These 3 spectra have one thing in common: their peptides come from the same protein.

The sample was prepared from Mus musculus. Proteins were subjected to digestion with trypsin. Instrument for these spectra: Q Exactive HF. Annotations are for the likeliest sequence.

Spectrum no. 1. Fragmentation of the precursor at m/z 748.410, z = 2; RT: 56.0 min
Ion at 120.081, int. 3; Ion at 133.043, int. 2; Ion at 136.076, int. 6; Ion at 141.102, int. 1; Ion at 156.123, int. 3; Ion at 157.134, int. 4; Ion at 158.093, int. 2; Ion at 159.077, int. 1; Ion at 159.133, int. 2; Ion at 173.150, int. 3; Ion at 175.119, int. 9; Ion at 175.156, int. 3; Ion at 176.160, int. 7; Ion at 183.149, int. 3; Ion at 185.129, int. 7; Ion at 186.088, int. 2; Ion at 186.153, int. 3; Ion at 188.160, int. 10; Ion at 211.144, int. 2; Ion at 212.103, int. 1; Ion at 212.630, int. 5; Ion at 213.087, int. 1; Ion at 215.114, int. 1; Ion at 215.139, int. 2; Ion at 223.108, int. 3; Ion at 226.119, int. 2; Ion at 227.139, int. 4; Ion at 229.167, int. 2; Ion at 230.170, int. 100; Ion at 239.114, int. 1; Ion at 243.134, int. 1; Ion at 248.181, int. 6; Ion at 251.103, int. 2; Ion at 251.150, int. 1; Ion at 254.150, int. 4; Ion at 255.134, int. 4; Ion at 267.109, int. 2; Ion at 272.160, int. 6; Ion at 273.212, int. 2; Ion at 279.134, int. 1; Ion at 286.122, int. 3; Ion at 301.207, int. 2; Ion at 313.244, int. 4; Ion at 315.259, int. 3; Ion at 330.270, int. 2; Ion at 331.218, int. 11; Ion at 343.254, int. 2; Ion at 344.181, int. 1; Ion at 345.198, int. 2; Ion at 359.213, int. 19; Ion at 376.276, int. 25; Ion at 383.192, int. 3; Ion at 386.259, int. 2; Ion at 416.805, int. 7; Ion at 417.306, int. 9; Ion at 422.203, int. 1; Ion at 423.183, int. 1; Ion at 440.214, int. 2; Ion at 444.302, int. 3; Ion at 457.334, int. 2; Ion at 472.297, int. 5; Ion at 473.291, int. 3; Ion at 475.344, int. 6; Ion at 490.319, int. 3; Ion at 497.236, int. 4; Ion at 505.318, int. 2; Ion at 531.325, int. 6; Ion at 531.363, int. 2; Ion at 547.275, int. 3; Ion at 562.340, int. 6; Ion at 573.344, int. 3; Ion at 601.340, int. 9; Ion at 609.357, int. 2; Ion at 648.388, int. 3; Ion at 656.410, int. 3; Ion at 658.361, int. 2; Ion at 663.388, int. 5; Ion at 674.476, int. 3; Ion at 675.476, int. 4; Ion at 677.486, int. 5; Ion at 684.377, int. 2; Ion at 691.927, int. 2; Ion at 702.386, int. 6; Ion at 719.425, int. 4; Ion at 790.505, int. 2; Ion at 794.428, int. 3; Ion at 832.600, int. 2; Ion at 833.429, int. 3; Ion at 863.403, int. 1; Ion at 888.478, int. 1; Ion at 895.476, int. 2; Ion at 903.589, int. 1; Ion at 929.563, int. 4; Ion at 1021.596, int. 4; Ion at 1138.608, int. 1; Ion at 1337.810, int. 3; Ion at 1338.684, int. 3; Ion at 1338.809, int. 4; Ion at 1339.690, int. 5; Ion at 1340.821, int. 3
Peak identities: 376.276 [y1 +K(+229.16)]; 505.318 [y2 +E]; 562.340 [y3 +G]; 663.388 [y4 +T]; 794.428 [y5 +M]; 895.476 [y6 +T]; 359.213 [b1 +(+229.16)-E]; 472.297 [b2 +L]; 601.340 [b3 +E]; 702.386 [b4 +T]; 833.429 [b5 +M]; 684.377 [b4-H2O]; 331.218 [a1]; 444.302 [a2]; 573.344 [a3]; 344.181 [int(LET)]; 230.170 [whole tag]
Peptide candidates:
1. (+229.16)-ELETMTGEK(+229.16) (99%)

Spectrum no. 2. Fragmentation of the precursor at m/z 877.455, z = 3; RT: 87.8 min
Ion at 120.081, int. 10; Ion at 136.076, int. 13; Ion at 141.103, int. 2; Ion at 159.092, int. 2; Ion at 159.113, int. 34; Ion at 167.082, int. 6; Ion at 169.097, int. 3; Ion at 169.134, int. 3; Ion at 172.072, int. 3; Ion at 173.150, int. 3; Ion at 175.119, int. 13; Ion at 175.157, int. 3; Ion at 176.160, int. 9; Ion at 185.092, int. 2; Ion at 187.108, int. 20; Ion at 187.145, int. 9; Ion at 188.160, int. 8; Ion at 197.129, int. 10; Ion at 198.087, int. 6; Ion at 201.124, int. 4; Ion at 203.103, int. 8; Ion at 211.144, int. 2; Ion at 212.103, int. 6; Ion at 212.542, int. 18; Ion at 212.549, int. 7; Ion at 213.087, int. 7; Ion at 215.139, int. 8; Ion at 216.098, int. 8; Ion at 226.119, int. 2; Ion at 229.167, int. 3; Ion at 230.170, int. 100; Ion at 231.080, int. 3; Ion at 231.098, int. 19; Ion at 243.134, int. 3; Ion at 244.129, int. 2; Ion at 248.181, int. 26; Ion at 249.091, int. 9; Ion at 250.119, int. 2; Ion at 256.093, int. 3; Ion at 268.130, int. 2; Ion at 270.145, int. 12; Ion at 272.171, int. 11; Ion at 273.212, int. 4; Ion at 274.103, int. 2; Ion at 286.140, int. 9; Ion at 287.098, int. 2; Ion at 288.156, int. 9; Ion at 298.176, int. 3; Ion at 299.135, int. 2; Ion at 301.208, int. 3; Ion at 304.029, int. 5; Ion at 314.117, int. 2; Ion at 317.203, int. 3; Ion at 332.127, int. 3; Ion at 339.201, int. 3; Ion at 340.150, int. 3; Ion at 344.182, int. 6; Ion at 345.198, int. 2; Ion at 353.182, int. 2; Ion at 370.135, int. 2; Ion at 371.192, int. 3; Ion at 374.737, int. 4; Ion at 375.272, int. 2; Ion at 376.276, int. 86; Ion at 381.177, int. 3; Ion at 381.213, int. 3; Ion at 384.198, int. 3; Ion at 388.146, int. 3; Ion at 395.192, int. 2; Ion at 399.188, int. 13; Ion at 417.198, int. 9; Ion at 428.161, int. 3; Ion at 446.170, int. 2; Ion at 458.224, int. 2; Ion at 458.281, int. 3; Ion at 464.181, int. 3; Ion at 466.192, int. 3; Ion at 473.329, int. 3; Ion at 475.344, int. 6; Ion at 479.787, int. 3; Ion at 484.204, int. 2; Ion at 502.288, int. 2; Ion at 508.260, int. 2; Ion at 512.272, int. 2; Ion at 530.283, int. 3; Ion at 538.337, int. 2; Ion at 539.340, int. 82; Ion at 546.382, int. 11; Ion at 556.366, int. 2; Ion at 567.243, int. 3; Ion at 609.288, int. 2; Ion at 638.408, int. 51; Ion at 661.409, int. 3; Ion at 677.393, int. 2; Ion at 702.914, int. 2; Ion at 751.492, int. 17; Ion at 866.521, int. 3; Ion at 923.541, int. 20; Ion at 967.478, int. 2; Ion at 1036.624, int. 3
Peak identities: 376.276 [y1 +K(+229.16)]; 539.340 [y2 +Y]; 638.408 [y3 +V]; 751.492 [y4 +I]; 866.521 [y5 +D]; 923.541 [y6 +G]; 1036.624 [y7 +L]; 187.108 [b2 +SV]; 288.156 [b3 +T]; 417.198 [b4 +E]; 530.283 [b5 +L]; 169.097 [b2-H2O]; 270.145 [b3-H2O]; 399.188 [b4-H2O]; 512.272 [b5-H2O]; 159.113 [a2]; 502.288 [a5]; 172.072 [int(NG)]; 187.145 [int(TI-CO)]; 197.129 [int(TI-H2O)]; 198.087 [int(TN-H2O)]; 201.124 [int(VT)]; 203.103 [int(TE-CO)]; 213.087 [int(TE-H2O)]; 215.139 [int(TI)]; 216.098 [int(TN)]; 231.080 [int(TM(+15.99)-H2O)]; 231.098 [int(TE)]; 243.134 [int(EL)]; 249.091 [int(TM(+15.99))]; 256.093 [int(GDT-H2O)]; 274.103 [int(GDT)]; 286.140 [int(LGD)]; 287.098 [int(NGD)]; 344.182 [int(TEL)]; 388.146 [int(NGDT)]; 458.224 [int(TELN)]; 464.181 [int(TNTM(+15.99))]; 136.076 [Y immonium]; 230.170 [whole tag]
Peptide candidates:
1. SVTELNGDTITNTM(+15.99)TLGDIVYK(+229.16) (99%)

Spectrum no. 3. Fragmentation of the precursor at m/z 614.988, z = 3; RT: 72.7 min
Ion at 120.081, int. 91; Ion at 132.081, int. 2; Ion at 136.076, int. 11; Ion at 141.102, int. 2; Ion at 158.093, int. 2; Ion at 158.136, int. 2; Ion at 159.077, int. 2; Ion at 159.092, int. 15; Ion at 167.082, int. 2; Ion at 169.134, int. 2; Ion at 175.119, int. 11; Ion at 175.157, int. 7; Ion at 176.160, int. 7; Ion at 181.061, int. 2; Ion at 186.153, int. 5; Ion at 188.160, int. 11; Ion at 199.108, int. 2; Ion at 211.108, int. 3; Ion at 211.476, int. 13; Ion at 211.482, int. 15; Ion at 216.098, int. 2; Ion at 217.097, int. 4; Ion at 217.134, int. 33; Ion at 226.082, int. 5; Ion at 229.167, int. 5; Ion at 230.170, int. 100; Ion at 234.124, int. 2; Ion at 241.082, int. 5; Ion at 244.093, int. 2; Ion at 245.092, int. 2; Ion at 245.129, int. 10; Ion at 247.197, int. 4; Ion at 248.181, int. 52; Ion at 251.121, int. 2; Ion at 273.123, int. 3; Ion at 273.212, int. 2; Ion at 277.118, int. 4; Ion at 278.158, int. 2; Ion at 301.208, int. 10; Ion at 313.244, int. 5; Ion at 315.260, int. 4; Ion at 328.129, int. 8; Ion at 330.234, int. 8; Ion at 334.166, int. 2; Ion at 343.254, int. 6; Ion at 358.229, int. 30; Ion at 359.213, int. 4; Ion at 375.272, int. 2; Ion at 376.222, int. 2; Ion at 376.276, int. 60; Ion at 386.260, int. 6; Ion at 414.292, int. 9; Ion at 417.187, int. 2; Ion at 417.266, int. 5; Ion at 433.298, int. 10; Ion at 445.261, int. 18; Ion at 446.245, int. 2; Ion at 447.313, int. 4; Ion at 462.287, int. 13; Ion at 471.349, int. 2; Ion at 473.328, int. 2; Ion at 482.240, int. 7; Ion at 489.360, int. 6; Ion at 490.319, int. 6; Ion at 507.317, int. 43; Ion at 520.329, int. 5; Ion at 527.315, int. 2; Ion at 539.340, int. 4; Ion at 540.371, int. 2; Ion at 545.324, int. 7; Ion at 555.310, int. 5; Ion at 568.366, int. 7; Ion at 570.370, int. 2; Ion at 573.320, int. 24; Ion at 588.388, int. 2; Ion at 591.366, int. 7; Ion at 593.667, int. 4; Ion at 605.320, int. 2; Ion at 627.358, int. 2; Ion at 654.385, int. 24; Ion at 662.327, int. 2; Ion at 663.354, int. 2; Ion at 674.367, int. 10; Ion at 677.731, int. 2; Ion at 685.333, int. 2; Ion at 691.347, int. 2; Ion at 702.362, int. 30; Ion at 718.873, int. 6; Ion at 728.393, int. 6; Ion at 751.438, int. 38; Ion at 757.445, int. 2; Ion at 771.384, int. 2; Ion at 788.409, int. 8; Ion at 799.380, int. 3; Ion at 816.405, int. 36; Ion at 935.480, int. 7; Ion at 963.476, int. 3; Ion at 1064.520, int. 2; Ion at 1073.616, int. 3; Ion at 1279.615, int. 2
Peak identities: 376.276 [y1 +K(+229.16)]; 507.317 [y2 +M]; 654.385 [y3 +F]; 751.438 [y4 +P]; 376.222 [y4++]; 358.229 [b1 +(+229.16)-Q]; 445.261 [b2 +S]; 573.320 [b3 +Q]; 702.362 [b4 +E]; 816.405 [b5 +N]; 963.476 [b6 +F]; 555.310 [b3-H2O]; 685.333 [b4-NH3]; 799.380 [b5-NH3]; 330.234 [a1]; 417.266 [a2]; 545.324 [a3]; 674.367 [a4]; 788.409 [a5]; 935.480 [a6]; 216.098 [int(SQ)]; 217.134 [int(PF-CO)]; 226.082 [int(EN-H2O)]; 244.093 [int(EN)]; 245.129 [int(PF)]; 277.118 [int(FE)]; 120.081 [F immonium]; 230.170 [whole tag]
Peptide candidates:
1. (+229.16)-QSQENFEPFMK(+229.16) (99%)

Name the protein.
Fatty acid-binding protein, liver (Fabp1, P12710).

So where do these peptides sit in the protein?
QSQENFEPFMK (10-20), ELETMTGEK (70-78), SVTELNGDTITNTMTLGDIVYK (100-121).

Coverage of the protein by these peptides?
42 of 127 amino acid residues (33%).